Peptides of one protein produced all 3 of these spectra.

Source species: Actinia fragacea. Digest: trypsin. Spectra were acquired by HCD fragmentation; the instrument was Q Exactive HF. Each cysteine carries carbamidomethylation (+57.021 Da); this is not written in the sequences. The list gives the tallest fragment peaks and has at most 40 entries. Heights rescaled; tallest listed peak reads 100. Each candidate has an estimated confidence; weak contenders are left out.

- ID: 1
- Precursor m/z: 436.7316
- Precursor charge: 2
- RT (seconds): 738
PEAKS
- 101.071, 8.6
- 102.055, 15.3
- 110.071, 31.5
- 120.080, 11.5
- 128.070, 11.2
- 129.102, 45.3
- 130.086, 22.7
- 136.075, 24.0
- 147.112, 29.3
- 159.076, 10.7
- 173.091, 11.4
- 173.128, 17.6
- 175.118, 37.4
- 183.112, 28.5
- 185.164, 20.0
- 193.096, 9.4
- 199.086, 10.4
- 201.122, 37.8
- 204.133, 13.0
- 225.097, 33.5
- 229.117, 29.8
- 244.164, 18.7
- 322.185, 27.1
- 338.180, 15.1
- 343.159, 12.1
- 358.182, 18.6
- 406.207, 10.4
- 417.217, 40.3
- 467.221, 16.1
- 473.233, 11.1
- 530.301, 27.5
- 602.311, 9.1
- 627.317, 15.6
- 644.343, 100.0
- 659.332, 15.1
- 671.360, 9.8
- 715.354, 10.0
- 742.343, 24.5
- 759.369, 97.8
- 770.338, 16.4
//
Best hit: LDNLNQR
Confidence: 0.98
Other contenders: none close
Peaks accounted for:
Q immonium	101.071
y1	175.118
a2	201.122
b2	229.117
b3	343.159
y3	417.217
y4	530.301
y5-NH3	627.317
y5	644.343
y6-NH3	742.343
y6	759.369

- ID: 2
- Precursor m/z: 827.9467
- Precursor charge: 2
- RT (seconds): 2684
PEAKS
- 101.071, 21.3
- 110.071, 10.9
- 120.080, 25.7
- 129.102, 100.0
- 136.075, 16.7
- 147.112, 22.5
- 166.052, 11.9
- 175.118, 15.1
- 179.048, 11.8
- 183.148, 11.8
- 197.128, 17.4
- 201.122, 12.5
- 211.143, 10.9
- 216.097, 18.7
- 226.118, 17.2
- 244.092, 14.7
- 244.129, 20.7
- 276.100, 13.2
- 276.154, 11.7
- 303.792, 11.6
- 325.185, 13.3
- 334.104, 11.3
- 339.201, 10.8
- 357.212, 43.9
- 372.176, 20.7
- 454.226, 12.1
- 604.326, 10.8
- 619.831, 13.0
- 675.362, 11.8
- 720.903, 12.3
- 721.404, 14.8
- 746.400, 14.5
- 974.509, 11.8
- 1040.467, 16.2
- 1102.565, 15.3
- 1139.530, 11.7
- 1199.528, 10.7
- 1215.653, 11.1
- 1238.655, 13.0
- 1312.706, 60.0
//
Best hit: VDKPIQDIAATLNEK
Confidence: 0.90
Other contenders: none close
Peaks accounted for:
Q immonium	101.071
y1-H2O	129.102
y1	147.112
AAT-H2O internal	226.118
AAT internal	244.129
y2	276.154
b3-H2O	325.185
PIQ internal	339.201
IAAT internal	357.212
PIQD internal	454.226
y5	604.326
y6	675.362
y13++	720.903
y13++ isotope	721.404
y7	746.400
y9	974.509
y10	1102.565
y11	1215.653
y12	1312.706

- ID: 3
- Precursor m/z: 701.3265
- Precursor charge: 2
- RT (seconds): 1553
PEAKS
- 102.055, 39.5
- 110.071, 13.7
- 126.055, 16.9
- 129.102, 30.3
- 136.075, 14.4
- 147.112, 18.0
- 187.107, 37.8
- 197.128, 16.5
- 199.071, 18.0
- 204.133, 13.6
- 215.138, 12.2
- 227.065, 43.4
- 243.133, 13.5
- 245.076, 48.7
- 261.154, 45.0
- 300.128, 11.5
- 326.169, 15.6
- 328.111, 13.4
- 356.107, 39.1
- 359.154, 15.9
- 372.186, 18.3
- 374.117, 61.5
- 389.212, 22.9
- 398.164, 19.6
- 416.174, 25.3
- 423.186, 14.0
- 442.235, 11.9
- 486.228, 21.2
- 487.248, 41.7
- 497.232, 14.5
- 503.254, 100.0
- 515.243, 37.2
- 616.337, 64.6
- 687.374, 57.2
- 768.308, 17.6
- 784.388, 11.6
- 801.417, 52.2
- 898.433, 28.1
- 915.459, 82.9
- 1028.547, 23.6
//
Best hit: EDELNNAINQGGK
Confidence: 0.90
Other contenders: none close
Peaks accounted for:
a1	102.055
y1-H2O	129.102
y1	147.112
y2-NH3	187.107
y2	204.133
EL-CO internal	215.138
b2-H2O	227.065
EL internal	243.133
b2	245.076
y3	261.154
NNA internal	300.128
b3-H2O	356.107
y4-NH3	372.186
b3	374.117
y4	389.212
y5-NH3	486.228
y5	503.254
y6	616.337
y7	687.374
b7-H2O	768.308
y8-NH3	784.388
y8	801.417
y9-NH3	898.433
y9	915.459
y10	1028.547

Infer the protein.
Nesprin-1-like (LOC116308019, A0A6P8J3K3, Actinia tenebrosa).